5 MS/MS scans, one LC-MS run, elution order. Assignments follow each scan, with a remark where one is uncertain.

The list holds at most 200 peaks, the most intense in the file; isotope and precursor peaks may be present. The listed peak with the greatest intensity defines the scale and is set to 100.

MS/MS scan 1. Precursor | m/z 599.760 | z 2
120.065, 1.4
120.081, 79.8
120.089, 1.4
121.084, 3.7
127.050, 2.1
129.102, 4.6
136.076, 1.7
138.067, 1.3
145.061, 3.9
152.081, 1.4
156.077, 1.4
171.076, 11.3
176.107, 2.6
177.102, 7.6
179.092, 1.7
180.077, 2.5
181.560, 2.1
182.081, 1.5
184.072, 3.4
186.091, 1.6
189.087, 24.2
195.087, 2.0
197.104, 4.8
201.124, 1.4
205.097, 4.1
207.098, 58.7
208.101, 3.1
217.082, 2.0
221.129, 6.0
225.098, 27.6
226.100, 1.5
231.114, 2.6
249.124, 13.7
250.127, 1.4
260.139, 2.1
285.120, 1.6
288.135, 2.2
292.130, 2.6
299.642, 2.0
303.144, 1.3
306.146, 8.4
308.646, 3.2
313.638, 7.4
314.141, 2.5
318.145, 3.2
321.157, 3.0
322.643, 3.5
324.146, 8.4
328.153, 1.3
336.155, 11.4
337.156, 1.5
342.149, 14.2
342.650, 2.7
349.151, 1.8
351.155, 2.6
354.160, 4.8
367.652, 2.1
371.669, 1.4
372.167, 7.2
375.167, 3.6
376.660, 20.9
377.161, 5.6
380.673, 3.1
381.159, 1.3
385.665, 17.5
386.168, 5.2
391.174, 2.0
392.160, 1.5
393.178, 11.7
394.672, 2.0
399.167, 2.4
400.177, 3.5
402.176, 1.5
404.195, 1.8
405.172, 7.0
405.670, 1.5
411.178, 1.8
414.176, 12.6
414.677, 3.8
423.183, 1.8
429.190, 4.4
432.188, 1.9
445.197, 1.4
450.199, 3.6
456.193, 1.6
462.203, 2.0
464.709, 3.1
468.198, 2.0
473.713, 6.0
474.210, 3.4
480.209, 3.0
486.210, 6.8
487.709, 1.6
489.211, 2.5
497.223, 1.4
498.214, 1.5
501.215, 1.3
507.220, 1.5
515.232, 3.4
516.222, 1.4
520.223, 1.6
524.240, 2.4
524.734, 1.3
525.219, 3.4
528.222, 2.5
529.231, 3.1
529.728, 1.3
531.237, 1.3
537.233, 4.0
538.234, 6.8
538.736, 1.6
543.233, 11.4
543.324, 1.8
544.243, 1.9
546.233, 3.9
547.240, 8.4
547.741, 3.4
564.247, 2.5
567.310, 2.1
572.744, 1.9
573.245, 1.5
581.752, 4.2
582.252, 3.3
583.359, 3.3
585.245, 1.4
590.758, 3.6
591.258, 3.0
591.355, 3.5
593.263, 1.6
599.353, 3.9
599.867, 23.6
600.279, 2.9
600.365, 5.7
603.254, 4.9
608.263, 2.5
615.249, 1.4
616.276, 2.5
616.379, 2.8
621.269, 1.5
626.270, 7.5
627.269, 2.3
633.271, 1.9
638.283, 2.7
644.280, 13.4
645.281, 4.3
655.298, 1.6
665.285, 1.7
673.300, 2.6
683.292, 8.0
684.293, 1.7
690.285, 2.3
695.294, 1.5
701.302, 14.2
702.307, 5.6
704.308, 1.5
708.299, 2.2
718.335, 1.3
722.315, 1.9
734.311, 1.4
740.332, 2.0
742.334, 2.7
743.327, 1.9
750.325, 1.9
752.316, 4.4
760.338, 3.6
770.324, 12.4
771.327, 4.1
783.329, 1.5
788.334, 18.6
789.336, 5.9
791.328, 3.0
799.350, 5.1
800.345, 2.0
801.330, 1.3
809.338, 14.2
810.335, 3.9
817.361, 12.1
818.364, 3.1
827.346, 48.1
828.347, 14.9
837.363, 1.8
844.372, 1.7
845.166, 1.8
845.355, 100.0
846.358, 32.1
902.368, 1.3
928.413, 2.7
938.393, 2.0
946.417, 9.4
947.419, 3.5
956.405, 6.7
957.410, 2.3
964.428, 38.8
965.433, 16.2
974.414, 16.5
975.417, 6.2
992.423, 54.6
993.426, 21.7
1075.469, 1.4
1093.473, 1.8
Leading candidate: HSFGGGTGSGFTS (fairly high, 90%)
Observed mass: 1197.505 Da
Order taken from the database: H1-S2
Ions assigned: 845.355 b10; 120.081 immonium F; 207.098 y2; 992.423 b11; 964.428 a11; 846.358 b10 isotope; 225.098 b2; 189.087 y2-H2O; 993.426 b11 isotope; 788.334 b9; 385.665 b9-H2O++; 965.433 a11 isotope; 701.302 b8; 342.149 b8-H2O++; 809.338 y10-H2O; 249.124 internal FT; 644.280 b7; 414.176 b10-H2O++; 817.361 a10; 393.178 y4-H2O; 336.155 y3-H2O; 543.233 b6; 306.146 internal GFT; 547.240 b12++; 683.292 b8-H2O; 177.102 internal FG-CO; 626.270 b7-H2O; 313.638 b7-H2O++; 372.167 b3; 486.210 b5; 538.234 b12-H2O++; 956.405 y11-H2O; 221.129 internal FT-CO; 789.336 b9 isotope; 702.307 b8 isotope; 386.168 b9-H2O++ isotope; 197.104 a2; 752.316 y9-H2O; 429.190 b4; 645.281 b7 isotope; 205.097 internal FG; 537.233 y6-H2O; 145.061 internal GS; 810.335 y10-H2O isotope; 414.677 b10-H2O++ isotope; 121.084 immonium F isotope; 760.338 a9; 590.758 p-H2O++; 322.643 b7++; 525.219 b6-H2O; 547.741 b12++ isotope; 208.101 y2 isotope; 818.364 a10 isotope; 591.258 p-H2O++ isotope; 480.209 y5-H2O; 638.283 y7-H2O; 342.650 b8-H2O++ isotope; 351.155 b8++; 231.114 internal FT-H2O; 292.130 internal SFG; 314.141 b7-H2O++ isotope; 957.410 y11-H2O isotope; 627.269 b7-H2O isotope; 288.135 internal GFT-H2O; 127.050 internal GS-H2O; 468.198 b5-H2O; 394.672 b9++; 1093.473 b12; 411.178 b4-H2O; 423.183 b10++; 349.151 internal SFGG; 684.293 b8-H2O isotope; 487.709 b11-H2O++; 538.736 b12-H2O++ isotope; 226.100 b2 isotope; 337.156 y3-H2O isotope; 695.294 y8-H2O; 1075.469 b12-H2O; 250.127 internal FT isotope

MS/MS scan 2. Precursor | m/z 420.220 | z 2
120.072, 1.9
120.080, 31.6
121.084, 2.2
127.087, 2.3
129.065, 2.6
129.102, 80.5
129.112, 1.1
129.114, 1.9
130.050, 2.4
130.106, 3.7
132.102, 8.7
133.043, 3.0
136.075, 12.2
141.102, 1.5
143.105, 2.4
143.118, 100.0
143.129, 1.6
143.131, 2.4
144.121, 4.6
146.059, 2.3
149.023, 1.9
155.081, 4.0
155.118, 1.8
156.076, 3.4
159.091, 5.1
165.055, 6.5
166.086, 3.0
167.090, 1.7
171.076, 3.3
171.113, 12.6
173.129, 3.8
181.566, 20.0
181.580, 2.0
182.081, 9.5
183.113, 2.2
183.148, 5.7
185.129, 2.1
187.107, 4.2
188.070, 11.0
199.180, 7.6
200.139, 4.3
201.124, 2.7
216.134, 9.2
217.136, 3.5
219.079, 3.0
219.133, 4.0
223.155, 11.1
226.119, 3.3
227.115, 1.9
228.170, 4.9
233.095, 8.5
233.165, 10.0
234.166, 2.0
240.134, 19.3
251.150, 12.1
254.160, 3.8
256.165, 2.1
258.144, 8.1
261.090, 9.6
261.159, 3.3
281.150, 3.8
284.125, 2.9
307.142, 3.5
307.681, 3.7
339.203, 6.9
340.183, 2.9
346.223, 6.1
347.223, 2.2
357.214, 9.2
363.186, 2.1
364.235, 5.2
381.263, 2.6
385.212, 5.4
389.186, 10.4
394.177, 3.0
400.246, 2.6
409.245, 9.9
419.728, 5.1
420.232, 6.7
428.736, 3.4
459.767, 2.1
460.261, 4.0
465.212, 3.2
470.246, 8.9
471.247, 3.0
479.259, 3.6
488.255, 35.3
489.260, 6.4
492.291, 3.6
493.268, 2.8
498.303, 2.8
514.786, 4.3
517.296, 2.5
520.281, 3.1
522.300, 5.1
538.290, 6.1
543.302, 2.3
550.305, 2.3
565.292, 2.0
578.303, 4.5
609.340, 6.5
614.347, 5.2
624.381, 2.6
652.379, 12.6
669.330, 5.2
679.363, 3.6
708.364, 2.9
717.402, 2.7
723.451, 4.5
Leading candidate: GIMEKVY (medium, 80%)
Observed mass: 838.425 Da
Ions assigned: 143.118 a2; 488.255 internal MEKV; 171.113 b2; 136.075 immonium Y; 389.186 internal MEK; 409.245 y3; 182.081 y1; 357.214 internal EKV; 339.203 internal EKV-H2O; 489.260 internal MEKV isotope; 538.290 y4; 669.330 y5; 144.121 a2 isotope; 281.150 y2; 520.281 y4-H2O

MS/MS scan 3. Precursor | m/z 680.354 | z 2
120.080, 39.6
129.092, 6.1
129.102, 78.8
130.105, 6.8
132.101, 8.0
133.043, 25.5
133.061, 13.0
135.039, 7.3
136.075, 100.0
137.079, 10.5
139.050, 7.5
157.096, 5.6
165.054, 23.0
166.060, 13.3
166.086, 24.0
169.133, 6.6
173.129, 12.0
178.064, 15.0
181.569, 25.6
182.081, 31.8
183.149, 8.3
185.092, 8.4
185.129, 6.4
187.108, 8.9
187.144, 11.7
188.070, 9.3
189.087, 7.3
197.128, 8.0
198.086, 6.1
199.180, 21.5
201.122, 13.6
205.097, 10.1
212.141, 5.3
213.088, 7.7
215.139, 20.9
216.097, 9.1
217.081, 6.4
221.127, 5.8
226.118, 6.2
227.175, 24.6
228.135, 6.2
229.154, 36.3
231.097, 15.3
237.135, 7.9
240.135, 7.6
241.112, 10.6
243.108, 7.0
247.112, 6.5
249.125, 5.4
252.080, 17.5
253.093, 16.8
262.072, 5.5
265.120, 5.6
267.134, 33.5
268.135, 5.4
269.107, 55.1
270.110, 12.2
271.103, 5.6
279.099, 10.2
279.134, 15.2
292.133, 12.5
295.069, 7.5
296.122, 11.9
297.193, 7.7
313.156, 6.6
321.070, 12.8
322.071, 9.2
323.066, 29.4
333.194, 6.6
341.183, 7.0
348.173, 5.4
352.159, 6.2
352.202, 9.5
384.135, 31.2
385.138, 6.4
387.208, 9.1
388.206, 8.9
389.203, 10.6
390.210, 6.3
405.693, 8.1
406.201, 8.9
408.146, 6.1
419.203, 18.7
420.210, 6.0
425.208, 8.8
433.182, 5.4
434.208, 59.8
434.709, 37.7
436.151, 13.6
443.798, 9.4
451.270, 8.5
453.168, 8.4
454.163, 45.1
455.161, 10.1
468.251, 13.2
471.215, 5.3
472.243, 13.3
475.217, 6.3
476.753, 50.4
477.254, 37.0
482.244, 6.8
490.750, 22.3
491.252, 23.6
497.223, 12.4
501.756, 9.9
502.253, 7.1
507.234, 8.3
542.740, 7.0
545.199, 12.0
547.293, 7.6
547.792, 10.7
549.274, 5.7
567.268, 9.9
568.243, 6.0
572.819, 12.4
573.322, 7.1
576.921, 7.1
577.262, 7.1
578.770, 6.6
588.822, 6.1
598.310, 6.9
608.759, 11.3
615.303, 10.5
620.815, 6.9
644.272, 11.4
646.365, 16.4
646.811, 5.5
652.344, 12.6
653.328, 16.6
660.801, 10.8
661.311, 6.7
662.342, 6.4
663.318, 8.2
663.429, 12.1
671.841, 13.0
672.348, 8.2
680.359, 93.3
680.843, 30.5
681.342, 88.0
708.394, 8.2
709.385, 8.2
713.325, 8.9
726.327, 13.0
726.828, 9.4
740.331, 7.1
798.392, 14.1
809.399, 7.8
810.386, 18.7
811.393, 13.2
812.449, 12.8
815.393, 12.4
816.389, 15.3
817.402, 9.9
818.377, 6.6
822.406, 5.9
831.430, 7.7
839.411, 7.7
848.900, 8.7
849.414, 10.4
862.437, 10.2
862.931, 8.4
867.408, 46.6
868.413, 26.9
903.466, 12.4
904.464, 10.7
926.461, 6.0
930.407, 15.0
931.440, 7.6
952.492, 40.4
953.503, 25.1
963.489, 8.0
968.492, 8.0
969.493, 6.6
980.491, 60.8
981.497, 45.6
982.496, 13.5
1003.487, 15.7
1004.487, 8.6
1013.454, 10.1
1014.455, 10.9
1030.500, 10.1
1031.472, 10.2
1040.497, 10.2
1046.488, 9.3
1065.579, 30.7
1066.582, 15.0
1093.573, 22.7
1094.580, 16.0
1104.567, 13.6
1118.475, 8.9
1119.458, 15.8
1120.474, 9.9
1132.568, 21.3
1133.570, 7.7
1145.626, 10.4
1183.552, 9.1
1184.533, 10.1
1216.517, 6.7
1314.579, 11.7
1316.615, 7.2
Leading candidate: LSRHNSDGIITF (fairly high, 95%)
Taxon: Homo sapiens
Observed mass: 1358.693 Da
Order taken from the database: L1-S2, H4-D7
Ions assigned: 680.359 p++; 980.491 b9; 434.208 b8++; 867.408 b8; 981.497 b9 isotope; 952.492 a9; 120.080 immonium F; 434.709 b8++ isotope; 267.134 y2; 1065.579 a10; 868.413 b8 isotope; 953.503 a9 isotope; 166.086 y1; 491.252 b9++ isotope; 1093.573 b10; 490.750 b9++; 810.386 b7; 1094.580 b10 isotope; 1003.487 y9; 1066.582 a10 isotope; 201.122 b2; 982.496 b9 2nd isotope; 811.393 b7 isotope; 671.841 p-NH3++; 173.129 a2; 615.303 y11-NH3++; 1004.487 y9 isotope; 672.348 p-NH3++ isotope; 405.693 b7++; 839.411 a8; 547.293 b10++; 249.125 y2-H2O; 268.135 y2 isotope

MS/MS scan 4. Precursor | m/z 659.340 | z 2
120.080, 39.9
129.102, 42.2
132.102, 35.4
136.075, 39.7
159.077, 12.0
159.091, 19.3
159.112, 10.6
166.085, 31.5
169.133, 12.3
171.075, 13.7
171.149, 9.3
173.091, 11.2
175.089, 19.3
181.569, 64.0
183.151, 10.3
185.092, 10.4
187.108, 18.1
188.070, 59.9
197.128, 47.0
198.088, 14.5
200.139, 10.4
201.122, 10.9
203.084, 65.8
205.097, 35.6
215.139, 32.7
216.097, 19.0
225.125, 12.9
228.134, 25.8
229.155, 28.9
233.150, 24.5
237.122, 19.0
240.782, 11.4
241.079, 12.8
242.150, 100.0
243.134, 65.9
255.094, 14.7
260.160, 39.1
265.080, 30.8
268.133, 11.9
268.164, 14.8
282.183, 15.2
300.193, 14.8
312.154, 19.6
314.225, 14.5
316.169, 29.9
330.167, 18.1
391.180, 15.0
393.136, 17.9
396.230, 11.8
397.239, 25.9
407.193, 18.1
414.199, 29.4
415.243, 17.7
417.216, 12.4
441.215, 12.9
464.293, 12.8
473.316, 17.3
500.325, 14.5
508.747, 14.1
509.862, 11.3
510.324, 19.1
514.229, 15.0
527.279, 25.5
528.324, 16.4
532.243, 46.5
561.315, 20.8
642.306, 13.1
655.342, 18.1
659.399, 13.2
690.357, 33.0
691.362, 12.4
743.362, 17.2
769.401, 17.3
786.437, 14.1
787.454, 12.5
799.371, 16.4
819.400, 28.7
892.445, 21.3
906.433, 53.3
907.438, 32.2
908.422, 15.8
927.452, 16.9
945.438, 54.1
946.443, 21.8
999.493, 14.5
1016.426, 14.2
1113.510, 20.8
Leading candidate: MALTDPSTQLQL (high, 99%)
Taxon: Homo sapiens
Observed mass: 1316.665 Da
Order taken from the database: M1-A2, P6-Q9
Ions assigned: 242.150 y2-H2O; 243.134 y2-NH3; 203.084 b2; 945.438 b9; 532.243 b5; 260.160 y2; 132.102 y1; 316.169 b3; 414.199 internal PSTQ; 527.279 internal PSTQL; 946.443 b9 isotope; 312.154 internal LTD-H2O; 175.089 a2; 655.342 internal PSTQLQ; 330.167 internal LTD; 769.401 y7-NH3; 799.371 b8-H2O; 514.229 b5-H2O; 786.437 y7; 417.216 b4

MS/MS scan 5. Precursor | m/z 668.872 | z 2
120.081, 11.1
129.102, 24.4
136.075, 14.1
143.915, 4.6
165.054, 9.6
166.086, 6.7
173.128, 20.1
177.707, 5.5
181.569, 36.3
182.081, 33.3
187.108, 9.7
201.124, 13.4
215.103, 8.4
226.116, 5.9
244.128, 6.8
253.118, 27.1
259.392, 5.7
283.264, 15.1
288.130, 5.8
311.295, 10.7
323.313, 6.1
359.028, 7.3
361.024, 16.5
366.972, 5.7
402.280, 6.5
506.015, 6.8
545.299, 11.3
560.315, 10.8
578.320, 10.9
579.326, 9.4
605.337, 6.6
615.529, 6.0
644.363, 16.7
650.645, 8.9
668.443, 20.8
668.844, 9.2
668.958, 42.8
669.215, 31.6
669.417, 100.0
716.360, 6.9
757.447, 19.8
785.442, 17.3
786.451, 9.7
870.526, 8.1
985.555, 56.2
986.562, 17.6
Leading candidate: SLTKDVLLDVAY (high, 99%)
Taxon: Homo sapiens
Observed mass: 1335.729 Da
Order taken from the database: S1-L2, T3-D5
Ions assigned: 985.555 b9; 182.081 y1; 253.118 y2; 173.128 a2; 757.447 b7; 986.562 b9 isotope; 644.363 b6; 136.075 immonium Y; 201.124 b2; 545.299 b5; 187.108 internal DV-CO; 215.103 internal DV; 870.526 b8; 244.128 internal KD

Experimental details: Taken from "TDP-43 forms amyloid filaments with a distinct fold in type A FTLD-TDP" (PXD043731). Derived from Homo sapiens. The peptides come from proteins digested with chymotrypsin. Mass spectrometer: Orbitrap Eclipse. Fragmentation method: HCD.